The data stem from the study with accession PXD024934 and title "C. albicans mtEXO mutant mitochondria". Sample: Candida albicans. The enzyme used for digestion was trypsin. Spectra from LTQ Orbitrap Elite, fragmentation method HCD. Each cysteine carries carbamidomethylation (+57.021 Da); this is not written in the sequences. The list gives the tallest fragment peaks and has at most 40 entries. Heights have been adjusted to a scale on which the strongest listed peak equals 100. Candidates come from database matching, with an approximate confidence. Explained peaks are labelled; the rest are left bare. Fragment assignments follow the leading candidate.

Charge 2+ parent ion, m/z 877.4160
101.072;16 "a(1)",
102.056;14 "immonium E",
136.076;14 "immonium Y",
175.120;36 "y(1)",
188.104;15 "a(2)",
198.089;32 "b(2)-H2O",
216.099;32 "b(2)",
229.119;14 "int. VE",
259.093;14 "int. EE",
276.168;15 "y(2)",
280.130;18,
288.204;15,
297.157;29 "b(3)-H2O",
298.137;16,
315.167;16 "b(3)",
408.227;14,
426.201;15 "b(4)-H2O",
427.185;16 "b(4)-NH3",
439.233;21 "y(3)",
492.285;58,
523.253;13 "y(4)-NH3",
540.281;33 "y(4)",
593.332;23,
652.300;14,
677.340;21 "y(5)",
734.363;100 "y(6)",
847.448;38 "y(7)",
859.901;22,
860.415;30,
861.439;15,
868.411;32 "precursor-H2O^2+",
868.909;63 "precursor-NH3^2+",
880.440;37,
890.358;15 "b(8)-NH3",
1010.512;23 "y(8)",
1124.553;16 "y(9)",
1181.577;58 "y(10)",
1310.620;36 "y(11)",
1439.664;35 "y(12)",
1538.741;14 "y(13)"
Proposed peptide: QSVEEGNYIGHTYTR
P(correct): 99%
Monoisotopic mass: 1752.8067 Da
Precursor error: +6.1 ppm
Intensity explained: 75%
Cleavages seen: 13 of 14
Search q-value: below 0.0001
Source protein: Synaptobrevin homolog YKT6 (YKT6, Q5AI79)
Protein's organism: Candida albicans
Stretches of unproven order: Q1-S2